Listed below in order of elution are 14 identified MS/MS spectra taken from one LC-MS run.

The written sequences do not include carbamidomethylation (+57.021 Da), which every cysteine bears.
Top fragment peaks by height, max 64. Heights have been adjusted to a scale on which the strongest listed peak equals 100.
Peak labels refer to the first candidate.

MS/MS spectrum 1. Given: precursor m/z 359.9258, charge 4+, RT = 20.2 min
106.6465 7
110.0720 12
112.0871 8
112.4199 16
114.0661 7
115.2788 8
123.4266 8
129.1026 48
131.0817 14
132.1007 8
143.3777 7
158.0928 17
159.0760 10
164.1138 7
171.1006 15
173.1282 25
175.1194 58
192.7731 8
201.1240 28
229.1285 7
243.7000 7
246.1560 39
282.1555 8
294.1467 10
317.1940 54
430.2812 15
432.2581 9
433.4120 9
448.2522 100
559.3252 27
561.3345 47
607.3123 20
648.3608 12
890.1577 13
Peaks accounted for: 175.1194 is y_1 +R; 246.1560 is y_2 +A; 317.1940 is y_3 +A; 430.2812 is y_4 +I; 559.3252 is y_5 +E; 158.0928 is y_1-NH3; 229.1285 is y_2-NH3; 112.0871 is immonium R-NH3
Suggested sequence: M(ox)RESDDKEIAAR
Chance of being right: 90%
Bond coverage: 5 of 11

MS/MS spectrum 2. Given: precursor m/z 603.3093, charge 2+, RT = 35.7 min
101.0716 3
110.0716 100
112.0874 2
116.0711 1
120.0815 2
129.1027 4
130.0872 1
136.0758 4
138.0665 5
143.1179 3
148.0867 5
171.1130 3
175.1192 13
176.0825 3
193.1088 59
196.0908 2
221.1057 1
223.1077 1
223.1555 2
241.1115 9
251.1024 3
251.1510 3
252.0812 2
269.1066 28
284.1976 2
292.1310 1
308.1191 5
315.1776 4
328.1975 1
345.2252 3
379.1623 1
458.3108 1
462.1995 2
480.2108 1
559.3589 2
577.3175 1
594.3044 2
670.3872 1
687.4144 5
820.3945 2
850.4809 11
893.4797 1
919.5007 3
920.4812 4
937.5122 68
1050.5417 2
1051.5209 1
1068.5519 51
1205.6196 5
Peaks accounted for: 175.1192 is y_1 +R; 345.2252 is y_3 +GL; 458.3108 is y_4 +L; 559.3589 is y_5 +T; 687.4144 is y_6 +Q; 850.4809 is y_7 +Y; 937.5122 is y_8 +S; 1068.5519 is y_9 +M; 269.1066 is b_2 +HM; 328.1975 is y_3-NH3; 670.3872 is y_6-NH3; 919.5007 is y_8-H2O; 920.4812 is y_8-NH3; 1050.5417 is y_9-H2O; 1051.5209 is y_9-NH3; 241.1115 is a_2; 594.3044 is parent-H2O(2+); 1205.6196 is parent; 143.1179 is internal-LG-CO; 171.1130 is internal-LG; 223.1077 is internal-SY-CO; 251.1024 is internal-SY; 284.1976 is internal-LGL; 292.1310 is internal-YQ; 379.1623 is internal-SYQ; 480.2108 is internal-SYQT; 101.0716 is immonium Q; 110.0716 is immonium H; 112.0874 is immonium R-NH3; 136.0758 is immonium Y
Suggested sequence: HMSYQTLGLR
Chance of being right: 99%
Bond coverage: 8 of 9

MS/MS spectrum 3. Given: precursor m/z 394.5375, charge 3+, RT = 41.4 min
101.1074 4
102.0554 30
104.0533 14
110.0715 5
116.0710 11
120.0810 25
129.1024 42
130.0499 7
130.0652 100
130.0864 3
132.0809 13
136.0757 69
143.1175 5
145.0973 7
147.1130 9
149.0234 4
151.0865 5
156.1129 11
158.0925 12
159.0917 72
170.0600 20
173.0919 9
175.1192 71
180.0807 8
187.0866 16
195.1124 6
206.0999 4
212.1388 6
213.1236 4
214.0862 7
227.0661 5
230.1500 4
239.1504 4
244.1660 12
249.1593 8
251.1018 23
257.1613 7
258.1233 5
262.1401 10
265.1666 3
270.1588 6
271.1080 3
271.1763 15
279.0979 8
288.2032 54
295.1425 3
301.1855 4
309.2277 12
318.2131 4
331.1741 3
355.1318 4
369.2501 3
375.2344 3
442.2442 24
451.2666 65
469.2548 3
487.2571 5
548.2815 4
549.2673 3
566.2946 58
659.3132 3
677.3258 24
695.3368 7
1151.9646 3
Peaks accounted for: 175.1192 is y_1 +R; 288.2032 is y_2 +L; 451.2666 is y_3 +Y; 566.2946 is y_4 +D; 695.3368 is y_5 +E; 230.1500 is b_2 +KT; 301.1855 is b_3 +A; 158.0925 is y_1-NH3; 271.1763 is y_2-NH3; 548.2815 is y_4-H2O; 549.2673 is y_4-NH3; 677.3258 is y_5-H2O; 212.1388 is b_2-H2O; 213.1236 is b_2-NH3; 469.2548 is b_4-H2O; 101.1074 is a_1; 145.0973 is internal-TA-CO; 173.0919 is internal-TA; 251.1018 is internal-DY-CO; 258.1233 is internal-AW; 279.0979 is internal-DY; 102.0554 is immonium E; 136.0757 is immonium Y; 159.0917 is immonium W
Suggested sequence: KTAWEDYLR
Chance of being right: 99%
Bond coverage: 7 of 8

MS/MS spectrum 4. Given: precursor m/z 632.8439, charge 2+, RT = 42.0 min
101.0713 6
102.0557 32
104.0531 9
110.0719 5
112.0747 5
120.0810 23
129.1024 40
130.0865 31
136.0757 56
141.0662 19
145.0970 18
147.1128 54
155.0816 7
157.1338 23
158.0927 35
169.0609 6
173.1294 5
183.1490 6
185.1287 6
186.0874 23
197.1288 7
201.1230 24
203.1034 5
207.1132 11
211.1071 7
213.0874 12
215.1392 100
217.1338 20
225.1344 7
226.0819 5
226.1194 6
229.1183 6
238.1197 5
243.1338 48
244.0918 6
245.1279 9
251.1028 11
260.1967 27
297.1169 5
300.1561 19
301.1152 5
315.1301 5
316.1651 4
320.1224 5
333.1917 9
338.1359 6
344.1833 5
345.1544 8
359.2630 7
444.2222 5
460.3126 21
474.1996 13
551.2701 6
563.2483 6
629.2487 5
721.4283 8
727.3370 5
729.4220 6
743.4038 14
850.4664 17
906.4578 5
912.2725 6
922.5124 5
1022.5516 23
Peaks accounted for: 147.1128 is y_1 +K; 260.1967 is y_2 +I; 359.2630 is y_3 +V; 460.3126 is y_4 +T; 721.4283 is y_6 +NF; 850.4664 is y_7 +E; 1022.5516 is y_9 +TA; 243.1338 is b_2 +LE; 344.1833 is b_3 +T; 129.1024 is y_1-H2O; 130.0865 is y_1-NH3; 215.1392 is a_2; 297.1169 is internal-AEN-H2O; 315.1301 is internal-AEN; 102.0557 is immonium E; 120.0810 is immonium F
Suggested sequence: LETAENFTVIK
Chance of being right: 99%
Bond coverage: 8 of 10

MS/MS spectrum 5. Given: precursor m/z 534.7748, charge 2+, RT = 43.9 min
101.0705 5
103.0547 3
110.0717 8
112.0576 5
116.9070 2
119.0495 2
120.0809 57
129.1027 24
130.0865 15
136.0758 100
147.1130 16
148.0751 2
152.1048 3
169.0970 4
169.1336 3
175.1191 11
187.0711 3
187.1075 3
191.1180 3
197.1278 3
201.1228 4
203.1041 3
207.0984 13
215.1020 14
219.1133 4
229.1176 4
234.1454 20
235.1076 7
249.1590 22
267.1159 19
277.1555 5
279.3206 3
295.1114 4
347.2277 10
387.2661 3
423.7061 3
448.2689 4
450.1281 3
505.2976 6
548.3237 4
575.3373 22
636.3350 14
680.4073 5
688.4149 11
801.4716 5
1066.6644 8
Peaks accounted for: 147.1130 is y_1 +K; 234.1454 is y_2 +S; 347.2277 is y_3 +L; 448.2689 is y_4 +T; 505.2976 is y_5 +G; 636.3350 is y_6 +M; 215.1020 is b_2 +VD; 129.1027 is y_1-H2O; 130.0865 is y_1-NH3; 187.1075 is a_2; 120.0809 is immonium F
Suggested sequence: VDFAMGTLSK
Chance of being right: 99%
Bond coverage: 7 of 9

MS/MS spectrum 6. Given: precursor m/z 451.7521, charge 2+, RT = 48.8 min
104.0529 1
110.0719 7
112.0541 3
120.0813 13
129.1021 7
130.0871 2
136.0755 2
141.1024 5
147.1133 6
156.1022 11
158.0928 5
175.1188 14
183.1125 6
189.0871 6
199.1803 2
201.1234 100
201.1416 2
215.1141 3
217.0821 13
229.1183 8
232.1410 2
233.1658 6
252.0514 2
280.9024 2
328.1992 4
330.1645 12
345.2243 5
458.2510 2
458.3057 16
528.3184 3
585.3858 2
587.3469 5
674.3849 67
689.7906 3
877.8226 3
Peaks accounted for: 175.1188 is y_1 +R; 232.1410 is y_2 +G; 345.2243 is y_3 +I; 458.3057 is y_4 +L; 587.3469 is y_5 +E; 674.3849 is y_6 +S; 229.1183 is b_2 +DI; 158.0928 is y_1-NH3; 215.1141 is y_2-NH3; 328.1992 is y_3-NH3; 201.1234 is a_2; 189.0871 is internal-SE-CO; 217.0821 is internal-SE; 330.1645 is internal-ISE
Suggested sequence: DISELIGR
Chance of being right: 99%
Bond coverage: 6 of 7

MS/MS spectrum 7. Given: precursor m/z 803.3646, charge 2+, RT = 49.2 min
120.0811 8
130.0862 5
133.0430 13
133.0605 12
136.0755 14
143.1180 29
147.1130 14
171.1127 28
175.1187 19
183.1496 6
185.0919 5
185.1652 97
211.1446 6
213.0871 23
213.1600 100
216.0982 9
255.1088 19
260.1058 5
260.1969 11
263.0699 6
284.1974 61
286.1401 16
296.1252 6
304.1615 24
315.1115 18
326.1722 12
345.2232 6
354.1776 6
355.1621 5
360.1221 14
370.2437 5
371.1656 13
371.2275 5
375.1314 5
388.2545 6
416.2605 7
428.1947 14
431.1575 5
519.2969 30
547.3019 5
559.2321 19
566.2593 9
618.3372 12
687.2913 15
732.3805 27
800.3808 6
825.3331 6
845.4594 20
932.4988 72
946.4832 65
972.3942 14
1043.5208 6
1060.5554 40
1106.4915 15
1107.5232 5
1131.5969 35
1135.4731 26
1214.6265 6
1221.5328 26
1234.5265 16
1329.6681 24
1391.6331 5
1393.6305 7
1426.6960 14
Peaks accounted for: 175.1187 is y_1 +R; 304.1615 is y_2 +E; 566.2593 is y_4 +FD; 825.3331 is y_7 +SGD; 972.3942 is y_8 +F; 1135.4731 is y_9 +Y; 1234.5265 is y_10 +V; 559.2321 is y_9-H2O(2+); 255.1088 is b_3-H2O; 354.1776 is b_4-H2O; 355.1621 is b_4-NH3; 120.0811 is immonium F; 136.0755 is immonium Y
Suggested sequence: ANSVVYFSGDFDER
Chance of being right: 99%
Bond coverage: 7 of 13

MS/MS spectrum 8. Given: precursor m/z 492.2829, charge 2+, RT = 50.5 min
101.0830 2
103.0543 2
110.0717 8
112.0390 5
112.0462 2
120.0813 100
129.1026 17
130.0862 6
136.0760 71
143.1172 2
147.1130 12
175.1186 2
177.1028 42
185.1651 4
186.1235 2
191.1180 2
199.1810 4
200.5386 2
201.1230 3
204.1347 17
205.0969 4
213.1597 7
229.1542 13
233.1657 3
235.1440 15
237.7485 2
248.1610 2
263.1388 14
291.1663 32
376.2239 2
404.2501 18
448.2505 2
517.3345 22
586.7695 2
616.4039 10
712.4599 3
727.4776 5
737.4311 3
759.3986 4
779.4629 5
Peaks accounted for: 147.1130 is y_1 +K; 204.1347 is y_2 +G; 291.1663 is y_3 +S; 404.2501 is y_4 +L; 517.3345 is y_5 +L; 616.4039 is y_6 +V; 779.4629 is y_7 +Y; 205.0969 is b_2 +GF; 129.1026 is y_1-H2O; 130.0862 is y_1-NH3; 186.1235 is y_2-H2O; 177.1028 is a_2; 185.1651 is internal-VL-CO; 201.1230 is internal-LS; 213.1597 is internal-VL; 235.1440 is internal-YV-CO; 263.1388 is internal-YV; 376.2239 is internal-YVL; 120.0813 is immonium F; 136.0760 is immonium Y
Suggested sequence: GFYVLLSGK
Chance of being right: 99%
Bond coverage: 7 of 8

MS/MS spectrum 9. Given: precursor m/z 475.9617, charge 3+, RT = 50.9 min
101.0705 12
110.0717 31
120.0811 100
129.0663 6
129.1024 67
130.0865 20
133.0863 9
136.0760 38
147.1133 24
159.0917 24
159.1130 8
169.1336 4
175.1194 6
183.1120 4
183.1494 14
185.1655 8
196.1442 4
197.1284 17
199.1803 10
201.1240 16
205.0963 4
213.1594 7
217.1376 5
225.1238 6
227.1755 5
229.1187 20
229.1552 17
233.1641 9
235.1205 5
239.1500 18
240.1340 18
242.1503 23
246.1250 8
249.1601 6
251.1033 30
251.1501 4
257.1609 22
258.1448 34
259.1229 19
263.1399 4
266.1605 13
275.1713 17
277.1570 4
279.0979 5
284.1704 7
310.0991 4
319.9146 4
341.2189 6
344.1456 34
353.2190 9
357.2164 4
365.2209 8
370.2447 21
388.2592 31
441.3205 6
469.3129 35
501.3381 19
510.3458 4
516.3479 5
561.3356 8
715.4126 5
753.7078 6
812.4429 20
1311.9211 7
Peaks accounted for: 147.1133 is y_1 +K; 275.1713 is y_2 +Q; 388.2592 is y_3 +L; 501.3381 is y_4 +L; 257.1609 is b_2 +KQ; 370.2447 is b_3 +L; 469.3129 is b_4 +V; 812.4429 is b_7 +IDD; 129.1024 is y_1-H2O; 130.0865 is y_1-NH3; 258.1448 is y_2-NH3; 239.1500 is b_2-H2O; 240.1340 is b_2-NH3; 120.0811 is b_2-H2O(2+); 353.2190 is b_3-NH3; 441.3205 is a_4; 185.1655 is internal-LV-CO; 199.1803 is internal-LL-CO; 201.1240 is internal-ID-CO; 213.1594 is internal-LV; 227.1755 is internal-LL; 229.1187 is internal-ID; 242.1503 is internal-QL; 341.2189 is internal-QLV; 344.1456 is internal-IDD; 101.0705 is immonium Q
Suggested sequence: KQLVIDDLLLQK
Chance of being right: 99%
Bond coverage: 8 of 11

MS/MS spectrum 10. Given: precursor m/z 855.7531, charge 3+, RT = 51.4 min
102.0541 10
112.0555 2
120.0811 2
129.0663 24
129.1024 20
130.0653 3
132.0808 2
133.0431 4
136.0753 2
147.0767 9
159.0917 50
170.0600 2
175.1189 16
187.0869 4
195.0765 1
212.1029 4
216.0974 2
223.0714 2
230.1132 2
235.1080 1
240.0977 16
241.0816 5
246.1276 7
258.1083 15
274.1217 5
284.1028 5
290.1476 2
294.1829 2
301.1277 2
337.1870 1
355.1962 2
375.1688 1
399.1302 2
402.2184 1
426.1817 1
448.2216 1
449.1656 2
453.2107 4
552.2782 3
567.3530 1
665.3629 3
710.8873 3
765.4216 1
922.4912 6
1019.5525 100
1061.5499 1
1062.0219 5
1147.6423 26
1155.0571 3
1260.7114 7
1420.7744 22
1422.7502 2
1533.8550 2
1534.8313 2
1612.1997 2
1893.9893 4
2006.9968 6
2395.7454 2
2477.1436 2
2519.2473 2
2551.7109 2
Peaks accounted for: 175.1189 is y_1 +R; 290.1476 is y_2 +D; 453.2107 is y_3 +Y; 552.2782 is y_4 +V; 665.3629 is y_5 +I; 922.4912 is y_8 +GTV; 1019.5525 is y_9 +P; 1147.6423 is y_10 +K; 1260.7114 is y_11 +I; 1420.7744 is y_12 +C; 710.8873 is y_12(2+); 1533.8550 is y_13 +L; 1061.5499 is y_19(2+); 258.1083 is b_2 +EQ; 240.0977 is b_2-H2O; 241.0816 is b_2-NH3; 426.1817 is b_3-H2O; 102.0541 is a_1; 230.1132 is a_2; 216.0974 is internal-NT; 246.1276 is internal-LC-CO; 274.1217 is internal-LC; 301.1277 is internal-WN; 355.1962 is internal-PGTV; 375.1688 is internal-TLC; 402.2184 is internal-CIK; 567.3530 is internal-PGTVIV; 133.0431 is immonium C(cam); 136.0753 is immonium Y; 159.0917 is immonium W
Suggested sequence: EQWNDGSNTLCIKPGTVIVYDR
Chance of being right: 99%
Bond coverage: 13 of 21

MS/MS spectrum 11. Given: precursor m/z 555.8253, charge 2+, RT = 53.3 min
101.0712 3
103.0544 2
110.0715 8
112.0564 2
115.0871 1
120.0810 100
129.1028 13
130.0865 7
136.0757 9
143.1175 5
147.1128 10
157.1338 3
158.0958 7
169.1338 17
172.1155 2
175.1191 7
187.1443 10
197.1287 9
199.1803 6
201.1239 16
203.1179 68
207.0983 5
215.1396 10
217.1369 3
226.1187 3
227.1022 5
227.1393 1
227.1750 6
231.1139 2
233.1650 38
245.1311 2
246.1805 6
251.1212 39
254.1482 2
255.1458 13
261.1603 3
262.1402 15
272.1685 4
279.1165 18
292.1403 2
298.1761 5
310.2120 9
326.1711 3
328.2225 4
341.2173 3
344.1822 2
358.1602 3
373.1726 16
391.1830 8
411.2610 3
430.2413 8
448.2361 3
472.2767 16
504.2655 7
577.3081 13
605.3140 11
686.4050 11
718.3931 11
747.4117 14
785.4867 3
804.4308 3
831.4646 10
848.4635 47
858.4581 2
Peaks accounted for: 147.1128 is y_1 +K; 246.1805 is y_2 +V; 472.2767 is y_4 +PE; 686.4050 is y_6 +TL; 326.1711 is b_3 +DLP; 129.1028 is y_1-H2O; 130.0865 is y_1-NH3; 201.1239 is a_2; 298.1761 is a_3
Suggested sequence: DLPVTLPEVK
Chance of being right: 90%
Bond coverage: 5 of 9
Probable second peptide in the scan: FITGLFGTPR, charge 2, m/z 554.81; its peaks: 175.1191 is y_1; 261.1603 is b_2; 430.2413 is y_4; 577.3081 is y_5; 747.4117 is y_7; 848.4635 is y_8

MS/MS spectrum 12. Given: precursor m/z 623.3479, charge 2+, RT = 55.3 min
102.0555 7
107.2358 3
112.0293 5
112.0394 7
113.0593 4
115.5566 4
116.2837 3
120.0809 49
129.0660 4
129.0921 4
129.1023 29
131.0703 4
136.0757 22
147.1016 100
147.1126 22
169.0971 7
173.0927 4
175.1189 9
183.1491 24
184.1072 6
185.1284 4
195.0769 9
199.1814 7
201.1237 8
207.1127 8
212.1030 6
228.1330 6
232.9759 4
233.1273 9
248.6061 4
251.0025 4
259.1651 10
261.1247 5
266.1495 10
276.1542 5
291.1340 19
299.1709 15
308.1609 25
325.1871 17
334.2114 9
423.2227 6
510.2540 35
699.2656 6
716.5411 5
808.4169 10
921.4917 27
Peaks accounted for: 147.1126 is y_1 +K; 276.1542 is y_2 +E; 423.2227 is y_3 +F; 510.2540 is y_4 +S; 808.4169 is y_7 +NAL; 212.1030 is b_2 +NP; 325.1871 is b_3 +I; 129.1023 is y_1-H2O; 195.0769 is b_2-NH3; 308.1609 is b_3-NH3; 184.1072 is a_2; 299.1709 is internal-LNA; 102.0555 is immonium E; 120.0809 is immonium F
Suggested sequence: NPILNALSFEK
Chance of being right: 99%
Bond coverage: 7 of 10

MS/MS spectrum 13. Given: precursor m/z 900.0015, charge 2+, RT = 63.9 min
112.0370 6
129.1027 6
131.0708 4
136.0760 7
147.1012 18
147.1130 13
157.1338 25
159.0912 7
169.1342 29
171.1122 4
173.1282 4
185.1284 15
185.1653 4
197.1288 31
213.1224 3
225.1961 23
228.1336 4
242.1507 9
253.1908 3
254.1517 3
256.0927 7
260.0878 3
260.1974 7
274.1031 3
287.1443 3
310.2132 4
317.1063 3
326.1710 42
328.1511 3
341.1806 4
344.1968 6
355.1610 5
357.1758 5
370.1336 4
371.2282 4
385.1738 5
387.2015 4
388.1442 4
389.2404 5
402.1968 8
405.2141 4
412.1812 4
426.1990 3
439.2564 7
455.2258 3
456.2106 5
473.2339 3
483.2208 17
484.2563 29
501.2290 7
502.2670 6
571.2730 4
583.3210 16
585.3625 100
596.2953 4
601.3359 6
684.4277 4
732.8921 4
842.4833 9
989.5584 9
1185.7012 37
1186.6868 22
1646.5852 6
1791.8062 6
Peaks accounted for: 147.1130 is y_1 +K; 260.1974 is y_2 +I; 389.2404 is y_3 +E; 585.3625 is y_5 +PV; 684.4277 is y_6 +V; 989.5584 is y_9 +FGT; 1185.7012 is y_11 +PV; 185.1284 is b_2 +AI; 242.1507 is b_3 +G; 501.2290 is b_6 +SDG; 129.1027 is y_1-H2O; 371.2282 is y_3-H2O; 426.1990 is b_5-H2O; 483.2208 is b_6-H2O; 157.1338 is a_2; 473.2339 is a_6; 169.1342 is internal-PV-CO; 171.1122 is internal-IG; 197.1288 is internal-PV; 260.0878 is internal-GSD; 310.2132 is internal-LPV; 326.1710 is internal-PVE; 344.1968 is internal-PVF; 405.2141 is internal-VFGT; 439.2564 is internal-PVEI; 502.2670 is internal-PVFGT; 601.3359 is internal-PVFGTV
Suggested sequence: AIGSDGLPVFGTVPVEIK
Chance of being right: 98%
Bond coverage: 10 of 17

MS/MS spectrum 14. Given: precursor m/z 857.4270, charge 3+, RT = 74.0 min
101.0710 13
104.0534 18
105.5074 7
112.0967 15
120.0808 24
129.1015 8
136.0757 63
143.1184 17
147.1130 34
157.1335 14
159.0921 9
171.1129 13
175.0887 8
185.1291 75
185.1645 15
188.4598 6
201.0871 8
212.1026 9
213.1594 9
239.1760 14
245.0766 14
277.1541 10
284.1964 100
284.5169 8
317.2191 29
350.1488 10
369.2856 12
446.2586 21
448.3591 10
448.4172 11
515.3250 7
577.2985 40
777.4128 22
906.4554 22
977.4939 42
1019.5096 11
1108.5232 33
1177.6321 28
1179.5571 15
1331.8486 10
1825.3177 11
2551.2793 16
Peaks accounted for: 147.1130 is y_1 +K; 317.2191 is y_3 +GL; 446.2586 is y_4 +E; 577.2985 is y_5 +M; 777.4128 is y_7 +SI; 906.4554 is y_8 +E; 977.4939 is y_9 +A; 1108.5232 is y_10 +M; 1179.5571 is y_11 +A; 185.1291 is b_2 +IA; 284.1964 is b_3 +V; 129.1015 is y_1-H2O; 157.1335 is a_2; 143.1184 is internal-AV-CO; 171.1129 is internal-AV; 185.1645 is internal-VI-CO; 201.0871 is internal-AE; 213.1594 is internal-VI; 277.1541 is internal-IY; 350.1488 is internal-YW; 101.0710 is immonium Q; 104.0534 is immonium M; 136.0757 is immonium Y; 159.0921 is immonium W
Suggested sequence: IAVIYWSGTGNTQAMAESIMEGLK
Chance of being right: 90%
Bond coverage: 11 of 23

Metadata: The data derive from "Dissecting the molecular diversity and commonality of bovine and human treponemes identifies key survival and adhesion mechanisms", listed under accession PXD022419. Conditions of this sample: organism: Treponema pedis; material: cell pellet. The digestion used trypsin. The mass spectrometer was Q Exactive.